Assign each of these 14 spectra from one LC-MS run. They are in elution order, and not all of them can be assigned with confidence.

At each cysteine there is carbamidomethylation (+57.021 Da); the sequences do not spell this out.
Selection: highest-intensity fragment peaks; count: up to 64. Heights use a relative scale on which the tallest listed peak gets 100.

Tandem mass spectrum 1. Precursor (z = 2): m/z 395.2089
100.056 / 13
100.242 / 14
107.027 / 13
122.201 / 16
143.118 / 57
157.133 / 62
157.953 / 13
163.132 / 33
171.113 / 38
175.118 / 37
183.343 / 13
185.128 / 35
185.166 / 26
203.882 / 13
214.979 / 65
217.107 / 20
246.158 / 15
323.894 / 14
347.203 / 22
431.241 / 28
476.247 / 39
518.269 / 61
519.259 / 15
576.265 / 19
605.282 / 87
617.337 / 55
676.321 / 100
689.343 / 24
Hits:
  IAEETAR (99%)
PTMs: none | Protein match: Elongation factor Ts (tsf, P9WNM1) | Observed mass: 788.403 Da | Residues whose order the peaks leave open: none
Identified fragments:
100.056 / 13 (?)
100.242 / 14 (?)
107.027 / 13 (?)
122.201 / 16 (?)
143.118 / 57 (?)
157.133 / 62 (a2)
157.953 / 13 (?)
163.132 / 33 (?)
171.113 / 38 (?)
175.118 / 37 (y1)
183.343 / 13 (?)
185.128 / 35 (b2)
185.166 / 26 (?)
203.882 / 13 (?)
214.979 / 65 (?)
217.107 / 20 (?)
246.158 / 15 (y2)
323.894 / 14 (?)
347.203 / 22 (y3)
431.241 / 28 (?)
476.247 / 39 (y4)
518.269 / 61 (?)
519.259 / 15 (?)
576.265 / 19 (?)
605.282 / 87 (y5)
617.337 / 55 (?)
676.321 / 100 (y6)
689.343 / 24 (?)

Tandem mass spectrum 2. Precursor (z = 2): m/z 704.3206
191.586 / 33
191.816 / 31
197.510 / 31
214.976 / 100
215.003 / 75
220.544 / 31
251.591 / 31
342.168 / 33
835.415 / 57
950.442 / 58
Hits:
  AGNSQDGGSGSTEIK (60%)
Observed mass: 1406.627 Da
Identified fragments:
191.586 / 33 (?)
191.816 / 31 (?)
197.510 / 31 (?)
214.976 / 100 (?)
215.003 / 75 (?)
220.544 / 31 (?)
251.591 / 31 (?)
342.168 / 33 (?)
835.415 / 57 (y9)
950.442 / 58 (y10)

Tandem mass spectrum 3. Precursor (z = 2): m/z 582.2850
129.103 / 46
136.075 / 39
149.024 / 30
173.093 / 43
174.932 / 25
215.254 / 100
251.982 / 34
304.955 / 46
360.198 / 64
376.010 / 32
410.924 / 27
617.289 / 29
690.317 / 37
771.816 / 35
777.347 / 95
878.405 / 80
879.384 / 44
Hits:
  ATITSGSADGQR (90%)
PTMs: none | Protein match: Phthiocerol dimycocerosate exporter MmpL7 (mmpL7, P9WJU7) | Observed mass: 1162.555 Da | Residues whose order the peaks leave open: A1-T2, G6-D9, G10-R12
Identified fragments:
129.103 / 46 (?)
136.075 / 39 (?)
149.024 / 30 (?)
173.093 / 43 (b2)
174.932 / 25 (?)
215.254 / 100 (?)
251.982 / 34 (?)
304.955 / 46 (?)
360.198 / 64 (y3)
376.010 / 32 (?)
410.924 / 27 (?)
617.289 / 29 (?)
690.317 / 37 (y7)
771.816 / 35 (?)
777.347 / 95 (y8)
878.405 / 80 (y9)
879.384 / 44 (?)

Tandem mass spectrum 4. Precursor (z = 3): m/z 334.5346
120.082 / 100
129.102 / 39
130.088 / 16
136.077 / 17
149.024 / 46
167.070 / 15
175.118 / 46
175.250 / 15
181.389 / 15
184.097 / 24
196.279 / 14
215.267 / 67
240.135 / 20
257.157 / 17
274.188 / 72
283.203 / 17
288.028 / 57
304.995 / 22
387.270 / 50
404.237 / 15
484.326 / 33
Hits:
  QKFNPLVR (99%)
PTMs: none | Protein match: Transcription termination factor Rho (rho, P9WHF3) | Observed mass: 1000.582 Da | Residues whose order the peaks leave open: Q1-K2
Identified fragments:
120.082 / 100 (immonium F)
129.102 / 39 (?)
130.088 / 16 (?)
136.077 / 17 (?)
149.024 / 46 (?)
167.070 / 15 (?)
175.118 / 46 (y1)
175.250 / 15 (?)
181.389 / 15 (?)
184.097 / 24 (?)
196.279 / 14 (?)
215.267 / 67 (?)
240.135 / 20 (b2-NH3)
257.157 / 17 (b2)
274.188 / 72 (y2)
283.203 / 17 (?)
288.028 / 57 (?)
304.995 / 22 (?)
387.270 / 50 (y3)
404.237 / 15 (b3)
484.326 / 33 (y4)

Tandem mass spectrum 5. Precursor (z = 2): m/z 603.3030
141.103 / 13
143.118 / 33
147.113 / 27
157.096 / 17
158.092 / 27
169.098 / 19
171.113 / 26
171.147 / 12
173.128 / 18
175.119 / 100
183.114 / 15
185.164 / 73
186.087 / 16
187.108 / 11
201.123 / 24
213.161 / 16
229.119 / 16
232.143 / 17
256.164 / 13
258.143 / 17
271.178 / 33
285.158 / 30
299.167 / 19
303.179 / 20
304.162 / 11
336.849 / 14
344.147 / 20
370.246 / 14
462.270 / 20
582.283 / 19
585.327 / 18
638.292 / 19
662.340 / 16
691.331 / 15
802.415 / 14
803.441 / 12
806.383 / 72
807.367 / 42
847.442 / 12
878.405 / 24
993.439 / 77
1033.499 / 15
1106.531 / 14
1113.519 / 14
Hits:
  VLDDTAESSLR (99%)
PTMs: none | Protein match: Phosphate import ATP-binding protein PstB 1 (pstB1, P9WQL1) | Observed mass: 1204.591 Da | Residues whose order the peaks leave open: D4-T5, A6-E7, S8-L10
Identified fragments:
141.103 / 13 (?)
143.118 / 33 (?)
147.113 / 27 (?)
157.096 / 17 (?)
158.092 / 27 (y1-NH3)
169.098 / 19 (?)
171.113 / 26 (?)
171.147 / 12 (?)
173.128 / 18 (?)
175.119 / 100 (y1)
183.114 / 15 (?)
185.164 / 73 (a2)
186.087 / 16 (?)
187.108 / 11 (?)
201.123 / 24 (?)
213.161 / 16 (b2)
229.119 / 16 (?)
232.143 / 17 (?)
256.164 / 13 (?)
258.143 / 17 (?)
271.178 / 33 (y2-NH3)
285.158 / 30 (?)
299.167 / 19 (?)
303.179 / 20 (?)
304.162 / 11 (?)
336.849 / 14 (?)
344.147 / 20 (internal-LDD)
370.246 / 14 (?)
462.270 / 20 (y4)
582.283 / 19 (?)
585.327 / 18 (?)
638.292 / 19 (?)
662.340 / 16 (y6)
691.331 / 15 (?)
802.415 / 14 (?)
803.441 / 12 (?)
806.383 / 72 (?)
807.367 / 42 (?)
847.442 / 12 (?)
878.405 / 24 (y8)
993.439 / 77 (y9)
1033.499 / 15 (?)
1106.531 / 14 (y10)
1113.519 / 14 (?)

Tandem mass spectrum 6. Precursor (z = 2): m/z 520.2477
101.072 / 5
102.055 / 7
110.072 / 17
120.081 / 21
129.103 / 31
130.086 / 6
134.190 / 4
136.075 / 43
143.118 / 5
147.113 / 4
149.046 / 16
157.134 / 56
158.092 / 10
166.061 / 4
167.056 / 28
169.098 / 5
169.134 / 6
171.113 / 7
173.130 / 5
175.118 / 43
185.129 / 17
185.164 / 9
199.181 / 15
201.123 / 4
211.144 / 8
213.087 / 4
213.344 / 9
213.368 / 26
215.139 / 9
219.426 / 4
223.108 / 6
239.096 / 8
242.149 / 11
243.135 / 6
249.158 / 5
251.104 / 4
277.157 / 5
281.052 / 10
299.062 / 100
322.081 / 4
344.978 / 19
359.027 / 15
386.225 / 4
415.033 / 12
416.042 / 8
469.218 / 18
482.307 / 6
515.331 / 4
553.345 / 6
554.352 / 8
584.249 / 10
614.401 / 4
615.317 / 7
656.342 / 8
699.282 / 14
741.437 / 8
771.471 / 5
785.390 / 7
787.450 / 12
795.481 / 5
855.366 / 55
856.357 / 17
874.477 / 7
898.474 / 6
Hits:
  AIGVDDYMR (99%)
PTMs: none | Protein match: Dihydrolipoyl dehydrogenase (lpdC, P9WHH9) | Observed mass: 1038.481 Da | Residues whose order the peaks leave open: A1-I2, Y7-M8
Identified fragments:
101.072 / 5 (?)
102.055 / 7 (?)
110.072 / 17 (?)
120.081 / 21 (?)
129.103 / 31 (?)
130.086 / 6 (?)
134.190 / 4 (?)
136.075 / 43 (immonium Y)
143.118 / 5 (?)
147.113 / 4 (?)
149.046 / 16 (?)
157.134 / 56 (a2)
158.092 / 10 (y1-NH3)
166.061 / 4 (?)
167.056 / 28 (?)
169.098 / 5 (?)
169.134 / 6 (?)
171.113 / 7 (?)
173.130 / 5 (?)
175.118 / 43 (y1)
185.129 / 17 (b2)
185.164 / 9 (?)
199.181 / 15 (?)
201.123 / 4 (?)
211.144 / 8 (?)
213.087 / 4 (?)
213.344 / 9 (?)
213.368 / 26 (?)
215.139 / 9 (?)
219.426 / 4 (?)
223.108 / 6 (?)
239.096 / 8 (?)
242.149 / 11 (b3)
243.135 / 6 (?)
249.158 / 5 (?)
251.104 / 4 (?)
277.157 / 5 (?)
281.052 / 10 (?)
299.062 / 100 (?)
322.081 / 4 (?)
344.978 / 19 (?)
359.027 / 15 (?)
386.225 / 4 (?)
415.033 / 12 (?)
416.042 / 8 (?)
469.218 / 18 (y3)
482.307 / 6 (?)
515.331 / 4 (?)
553.345 / 6 (?)
554.352 / 8 (?)
584.249 / 10 (y4)
614.401 / 4 (?)
615.317 / 7 (?)
656.342 / 8 (?)
699.282 / 14 (y5)
741.437 / 8 (?)
771.471 / 5 (?)
785.390 / 7 (?)
787.450 / 12 (?)
795.481 / 5 (?)
855.366 / 55 (y7)
856.357 / 17 (?)
874.477 / 7 (?)
898.474 / 6 (?)

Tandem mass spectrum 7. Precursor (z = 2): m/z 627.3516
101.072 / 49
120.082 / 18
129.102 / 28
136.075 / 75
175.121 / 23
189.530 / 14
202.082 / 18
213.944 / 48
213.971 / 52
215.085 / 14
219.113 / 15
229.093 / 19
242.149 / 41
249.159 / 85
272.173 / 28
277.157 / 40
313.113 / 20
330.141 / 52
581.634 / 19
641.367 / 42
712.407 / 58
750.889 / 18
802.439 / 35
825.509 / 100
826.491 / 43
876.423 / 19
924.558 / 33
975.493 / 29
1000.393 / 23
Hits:
  SNQVLAGLQAPR (99%)
PTMs: none | Observed mass: 1252.689 Da | Residues whose order the peaks leave open: S1-N2, G7-A10
Identified fragments:
101.072 / 49 (immonium Q)
120.082 / 18 (?)
129.102 / 28 (?)
136.075 / 75 (?)
175.121 / 23 (y1)
189.530 / 14 (?)
202.082 / 18 (b2)
213.944 / 48 (?)
213.971 / 52 (?)
215.085 / 14 (?)
219.113 / 15 (?)
229.093 / 19 (?)
242.149 / 41 (internal-LAG)
249.159 / 85 (?)
272.173 / 28 (y2)
277.157 / 40 (?)
313.113 / 20 (b3-NH3)
330.141 / 52 (b3)
581.634 / 19 (?)
641.367 / 42 (y6)
712.407 / 58 (y7)
750.889 / 18 (?)
802.439 / 35 (?)
825.509 / 100 (y8)
826.491 / 43 (?)
876.423 / 19 (?)
924.558 / 33 (y9)
975.493 / 29 (?)
1000.393 / 23 (?)

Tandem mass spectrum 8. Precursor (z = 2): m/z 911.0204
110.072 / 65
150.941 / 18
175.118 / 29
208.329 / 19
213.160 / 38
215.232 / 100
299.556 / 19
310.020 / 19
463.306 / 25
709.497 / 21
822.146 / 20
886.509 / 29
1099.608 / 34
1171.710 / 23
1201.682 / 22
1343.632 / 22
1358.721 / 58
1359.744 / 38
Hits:
  VLIHSATGGVGQAAISIAR (90%)
PTMs: none | Protein match: Mycocerosate synthase (mas, A0ABD4Q2W2) | Observed mass: 1820.026 Da | Residues whose order the peaks leave open: V1-L2, I3-H4, S5-T7, G8-V10, G11-A18
Identified fragments:
110.072 / 65 (immonium H)
150.941 / 18 (?)
175.118 / 29 (y1)
208.329 / 19 (?)
213.160 / 38 (b2)
215.232 / 100 (?)
299.556 / 19 (?)
310.020 / 19 (?)
463.306 / 25 (b4)
709.497 / 21 (?)
822.146 / 20 (?)
886.509 / 29 (y9)
1099.608 / 34 (y12)
1171.710 / 23 (?)
1201.682 / 22 (?)
1343.632 / 22 (?)
1358.721 / 58 (y15)
1359.744 / 38 (?)

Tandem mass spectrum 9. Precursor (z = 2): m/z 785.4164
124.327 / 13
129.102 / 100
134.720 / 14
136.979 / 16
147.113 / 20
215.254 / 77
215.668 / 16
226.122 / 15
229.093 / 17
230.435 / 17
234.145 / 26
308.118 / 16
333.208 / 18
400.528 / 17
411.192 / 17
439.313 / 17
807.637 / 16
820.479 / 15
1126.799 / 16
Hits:
  TKNNYEFLVQVSK (90%)
PTMs: none | Protein match: Transcription termination factor Rho (rho, P9WHF3) | Observed mass: 1568.818 Da | Residues whose order the peaks leave open: T1-E6, F7-Q10
Identified fragments:
124.327 / 13 (?)
129.102 / 100 (y1-H2O)
134.720 / 14 (?)
136.979 / 16 (?)
147.113 / 20 (y1)
215.254 / 77 (?)
215.668 / 16 (?)
226.122 / 15 (?)
229.093 / 17 (?)
230.435 / 17 (?)
234.145 / 26 (y2)
308.118 / 16 (?)
333.208 / 18 (y3)
400.528 / 17 (?)
411.192 / 17 (?)
439.313 / 17 (?)
807.637 / 16 (?)
820.479 / 15 (y7)
1126.799 / 16 (?)

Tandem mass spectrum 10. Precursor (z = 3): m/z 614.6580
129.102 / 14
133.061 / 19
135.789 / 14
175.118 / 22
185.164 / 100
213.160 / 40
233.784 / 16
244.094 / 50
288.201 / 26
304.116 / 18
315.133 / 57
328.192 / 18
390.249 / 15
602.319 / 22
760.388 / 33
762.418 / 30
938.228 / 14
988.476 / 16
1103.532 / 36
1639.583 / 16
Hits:
  LVDQALVDLDGTPDKSR (90%)
PTMs: none | Protein match: Enolase (eno, P9WNL1) | Observed mass: 1840.952 Da | Residues whose order the peaks leave open: L1-V2, Q4-V7, D8-D10, G11-T12, P13-D14, K15-S16
Identified fragments:
129.102 / 14 (?)
133.061 / 19 (?)
135.789 / 14 (?)
175.118 / 22 (y1)
185.164 / 100 (a2)
213.160 / 40 (b2)
233.784 / 16 (?)
244.094 / 50 (internal-DQ)
288.201 / 26 (?)
304.116 / 18 (?)
315.133 / 57 (?)
328.192 / 18 (b3)
390.249 / 15 (y3)
602.319 / 22 (y5)
760.388 / 33 (y7)
762.418 / 30 (?)
938.228 / 14 (?)
988.476 / 16 (?)
1103.532 / 36 (y10)
1639.583 / 16 (?)

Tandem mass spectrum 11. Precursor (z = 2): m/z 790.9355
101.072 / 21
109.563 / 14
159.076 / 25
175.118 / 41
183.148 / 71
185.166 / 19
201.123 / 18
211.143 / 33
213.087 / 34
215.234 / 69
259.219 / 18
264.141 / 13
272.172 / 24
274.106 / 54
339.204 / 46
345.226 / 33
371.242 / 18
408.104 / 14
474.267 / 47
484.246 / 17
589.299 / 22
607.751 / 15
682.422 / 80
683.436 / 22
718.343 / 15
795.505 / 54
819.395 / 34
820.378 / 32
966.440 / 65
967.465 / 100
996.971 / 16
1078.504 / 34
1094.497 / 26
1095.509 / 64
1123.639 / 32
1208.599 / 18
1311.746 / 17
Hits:
  ETVQDNVLPTIVPR (90%)
PTMs: none | Protein match: ATP-dependent Clp protease ATP-binding subunit ClpX (clpX, P9WPB9) | Observed mass: 1579.856 Da | Residues whose order the peaks leave open: E1-Q4, D5-V7, P9-I11
Identified fragments:
101.072 / 21 (immonium Q)
109.563 / 14 (?)
159.076 / 25 (?)
175.118 / 41 (y1)
183.148 / 71 (?)
185.166 / 19 (?)
201.123 / 18 (?)
211.143 / 33 (?)
213.087 / 34 (b2-H2O)
215.234 / 69 (?)
259.219 / 18 (?)
264.141 / 13 (?)
272.172 / 24 (y2)
274.106 / 54 (?)
339.204 / 46 (?)
345.226 / 33 (?)
371.242 / 18 (y3)
408.104 / 14 (?)
474.267 / 47 (?)
484.246 / 17 (?)
589.299 / 22 (?)
607.751 / 15 (?)
682.422 / 80 (y6)
683.436 / 22 (?)
718.343 / 15 (?)
795.505 / 54 (y7)
819.395 / 34 (?)
820.378 / 32 (?)
966.440 / 65 (?)
967.465 / 100 (?)
996.971 / 16 (?)
1078.504 / 34 (?)
1094.497 / 26 (?)
1095.509 / 64 (?)
1123.639 / 32 (y10)
1208.599 / 18 (?)
1311.746 / 17 (?)

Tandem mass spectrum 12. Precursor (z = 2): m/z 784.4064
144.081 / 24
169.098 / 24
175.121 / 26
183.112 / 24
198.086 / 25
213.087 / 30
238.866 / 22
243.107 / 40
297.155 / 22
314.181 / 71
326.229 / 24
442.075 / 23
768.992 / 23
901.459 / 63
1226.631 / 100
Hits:
  GGAGVPDLPSLDASGVR (90%)
PTMs: none | Protein match: 6,7-dimethyl-8-ribityllumazine synthase (ribH, P9WHE9) | Observed mass: 1566.798 Da | Residues whose order the peaks leave open: G1-G4, P6-L8, P9-V16
Identified fragments:
144.081 / 24 (?)
169.098 / 24 (?)
175.121 / 26 (y1)
183.112 / 24 (?)
198.086 / 25 (?)
213.087 / 30 (internal-PD)
238.866 / 22 (?)
243.107 / 40 (b4)
297.155 / 22 (?)
314.181 / 71 (y3-NH3)
326.229 / 24 (?)
442.075 / 23 (?)
768.992 / 23 (?)
901.459 / 63 (y9)
1226.631 / 100 (y12)

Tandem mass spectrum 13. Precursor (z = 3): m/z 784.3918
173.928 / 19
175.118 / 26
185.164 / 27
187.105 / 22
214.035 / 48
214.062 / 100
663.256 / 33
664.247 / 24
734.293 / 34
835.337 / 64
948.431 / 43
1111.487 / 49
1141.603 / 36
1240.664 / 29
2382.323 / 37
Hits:
  KVVDGVVSDEIVYLTADEEDR (45%)
  KVVDGVVSDELVYLTADEEDR (45%)
Observed mass: 2350.154 Da
Identified fragments under the best match:
173.928 / 19 (?)
175.118 / 26 (y1)
185.164 / 27 (?)
187.105 / 22 (?)
214.035 / 48 (?)
214.062 / 100 (?)
663.256 / 33 (y5)
664.247 / 24 (?)
734.293 / 34 (y6)
835.337 / 64 (y7)
948.431 / 43 (y8)
1111.487 / 49 (y9)
1141.603 / 36 (b11)
1240.664 / 29 (b12)
2382.323 / 37 (?)

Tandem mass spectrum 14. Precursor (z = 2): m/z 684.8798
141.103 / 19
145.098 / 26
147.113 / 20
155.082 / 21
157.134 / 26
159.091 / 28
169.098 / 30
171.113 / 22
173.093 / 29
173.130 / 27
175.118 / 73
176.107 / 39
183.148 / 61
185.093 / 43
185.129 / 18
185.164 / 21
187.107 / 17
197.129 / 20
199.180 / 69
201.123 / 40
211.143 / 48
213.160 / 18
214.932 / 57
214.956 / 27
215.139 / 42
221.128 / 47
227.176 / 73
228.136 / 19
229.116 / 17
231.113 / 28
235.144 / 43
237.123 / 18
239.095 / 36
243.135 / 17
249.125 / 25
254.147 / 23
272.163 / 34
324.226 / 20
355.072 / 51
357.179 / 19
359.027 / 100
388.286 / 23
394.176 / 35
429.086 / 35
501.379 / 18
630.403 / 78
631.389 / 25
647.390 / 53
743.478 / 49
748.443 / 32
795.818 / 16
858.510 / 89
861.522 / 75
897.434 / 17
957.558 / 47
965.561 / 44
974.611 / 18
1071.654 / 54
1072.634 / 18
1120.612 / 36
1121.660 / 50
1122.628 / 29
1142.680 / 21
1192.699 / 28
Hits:
  FTYVDLGSVLVR (99%)
PTMs: none | Protein match: Neutral ceramidase (Rv0669c, O06769) | Observed mass: 1367.745 Da | Residues whose order the peaks leave open: F1-T2, G7-V11
Identified fragments:
141.103 / 19 (?)
145.098 / 26 (?)
147.113 / 20 (?)
155.082 / 21 (?)
157.134 / 26 (?)
159.091 / 28 (?)
169.098 / 30 (?)
171.113 / 22 (?)
173.093 / 29 (?)
173.130 / 27 (?)
175.118 / 73 (y1)
176.107 / 39 (?)
183.148 / 61 (?)
185.093 / 43 (?)
185.129 / 18 (?)
185.164 / 21 (?)
187.107 / 17 (?)
197.129 / 20 (?)
199.180 / 69 (?)
201.123 / 40 (?)
211.143 / 48 (?)
213.160 / 18 (?)
214.932 / 57 (?)
214.956 / 27 (?)
215.139 / 42 (?)
221.128 / 47 (a2)
227.176 / 73 (?)
228.136 / 19 (?)
229.116 / 17 (?)
231.113 / 28 (b2-H2O)
235.144 / 43 (?)
237.123 / 18 (?)
239.095 / 36 (?)
243.135 / 17 (?)
249.125 / 25 (b2)
254.147 / 23 (?)
272.163 / 34 (?)
324.226 / 20 (?)
355.072 / 51 (?)
357.179 / 19 (?)
359.027 / 100 (?)
388.286 / 23 (?)
394.176 / 35 (b3-H2O)
429.086 / 35 (?)
501.379 / 18 (?)
630.403 / 78 (y6)
631.389 / 25 (?)
647.390 / 53 (?)
743.478 / 49 (y7)
748.443 / 32 (?)
795.818 / 16 (?)
858.510 / 89 (y8)
861.522 / 75 (?)
897.434 / 17 (?)
957.558 / 47 (y9)
965.561 / 44 (?)
974.611 / 18 (?)
1071.654 / 54 (?)
1072.634 / 18 (?)
1120.612 / 36 (?)
1121.660 / 50 (?)
1122.628 / 29 (?)
1142.680 / 21 (?)
1192.699 / 28 (?)
Probable co-eluting peptide: LLAPILTPVIYR (2+), giving b2 at 227.176 | y5 at 647.390 | y7 at 861.522 | y8 at 974.611 | y9 at 1071.654

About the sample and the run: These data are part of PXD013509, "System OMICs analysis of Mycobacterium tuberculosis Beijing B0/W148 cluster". This sample is of Mycobacterium tuberculosis origin. The peptides result from digestion with trypsin. The instrument was Q Exactive.